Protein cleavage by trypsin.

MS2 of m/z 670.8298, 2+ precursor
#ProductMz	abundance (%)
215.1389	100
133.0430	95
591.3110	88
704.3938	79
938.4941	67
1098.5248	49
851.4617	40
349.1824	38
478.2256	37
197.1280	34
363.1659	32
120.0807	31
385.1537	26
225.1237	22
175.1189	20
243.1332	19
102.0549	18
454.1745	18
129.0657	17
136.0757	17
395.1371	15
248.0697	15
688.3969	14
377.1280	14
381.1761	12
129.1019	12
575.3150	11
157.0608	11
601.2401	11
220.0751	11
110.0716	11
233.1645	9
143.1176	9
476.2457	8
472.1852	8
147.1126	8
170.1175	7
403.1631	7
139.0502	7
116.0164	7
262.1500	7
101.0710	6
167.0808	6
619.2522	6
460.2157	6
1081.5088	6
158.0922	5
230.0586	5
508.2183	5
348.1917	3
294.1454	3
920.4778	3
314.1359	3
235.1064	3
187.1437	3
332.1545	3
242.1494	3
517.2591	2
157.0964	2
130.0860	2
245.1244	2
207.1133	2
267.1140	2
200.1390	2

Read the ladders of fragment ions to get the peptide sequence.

The precursor, m/z 670.8298 with charge state 2+, has neutral mass 1339.645 Da.

Starting from water plus a proton (19.018), the y series reads from the C-terminus:
y1 175.1189: +156.1011 = R
y2 262.1500: +87.0311 = S
y3 349.1824: +87.0324 = S
y4 478.2256: +129.0432 = E
y5 591.3110: +113.0854 = L/I
y6 704.3938: +113.0828 = L/I
y7 851.4617: +147.0679 = F
y8 938.4941: +87.0324 = S
y9 1098.5248: +160.0307 = C(+57.02)
Taking the last y ion from MH+ leaves 242.13 = a mass that would fit E + L/I, or K + N

b series read N-terminus first; origin at a proton (1.007):
b2 243.1332: +242.1259 = a mass that would fit E + L/I, or K + N
b3 403.1631: +160.0299 = C(+57.02)

Together the steps give [242.1259]C(cam)SFLLESSR, with each open stretch written as its mass. Mass does not tell L from I, so L stands for either.

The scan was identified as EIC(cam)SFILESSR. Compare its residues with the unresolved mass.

EI weighs 242.127, for the gap of 242.1259.
The peptide's calculated mass is 1339.644 Da.

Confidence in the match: almost certain
Peak identities:
102.0549  a1
120.0807  imm(F)
133.0430  imm(C(cam))
158.0922  y1-NH3
175.1189  y1
207.1133  internal SF-CO
215.1389  a2
220.0751  internal C(cam)S-CO
225.1237  b2-H2O
230.0586  internal C(cam)S-H2O
235.1064  internal SF
243.1332  b2
245.1244  y2-NH3
248.0697  internal C(cam)S
262.1500  y2
332.1545  y3-NH3
348.1917  internal SFI
349.1824  y3
377.1280  internal C(cam)SF-H2O
385.1537  b3-H2O
395.1371  internal C(cam)SF
403.1631  b3
460.2157  y4-H2O
472.1852  b4-H2O
478.2256  y4
508.2183  internal IC(cam)SF
591.3110  y5
619.2522  b5-H2O
704.3938  y6
851.4617  y7
920.4778  y8-H2O
938.4941  y8
1098.5248  y9